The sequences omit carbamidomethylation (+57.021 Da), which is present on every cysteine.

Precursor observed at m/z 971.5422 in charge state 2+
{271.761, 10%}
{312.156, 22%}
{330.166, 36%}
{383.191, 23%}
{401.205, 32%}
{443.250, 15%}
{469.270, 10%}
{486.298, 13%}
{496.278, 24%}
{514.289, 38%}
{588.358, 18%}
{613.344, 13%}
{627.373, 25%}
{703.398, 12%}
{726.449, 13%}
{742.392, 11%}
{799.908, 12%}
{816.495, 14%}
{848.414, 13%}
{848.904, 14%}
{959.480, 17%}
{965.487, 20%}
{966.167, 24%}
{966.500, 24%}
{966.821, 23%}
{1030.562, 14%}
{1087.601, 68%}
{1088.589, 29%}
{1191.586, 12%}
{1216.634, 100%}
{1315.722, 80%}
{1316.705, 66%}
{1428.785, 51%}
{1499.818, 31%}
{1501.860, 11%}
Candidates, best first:
* LSELALVEGDVIDLNTLK - 0.99
PTMs: none; Chemical formula: C86H148N20O30; Theoretical neutral mass: 1941.0670 Da; Explained intensity: 61%; Bonds covered: 9 of 17; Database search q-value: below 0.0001; Observed mass: 1941.070 Da
Fragment annotation: y6 at 703.40 | y7 at 816.50 | y9 at 1030.56 | y10 at 1087.60 | y11 at 1216.63 | y12 at 1315.72 | y13 at 1428.79 | y14 at 1499.82 | b3 at 330.17 | b4 at 443.25 | b5 at 514.29 | b6 at 627.37 | b7 at 726.45 | b3-18 at 312.16 | b5-18 at 496.28 | int. SELA at 401.21

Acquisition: Digestion protease: trypsin. The fragmentation method was HCD, and the measurements were made on Orbitrap Exploris 480.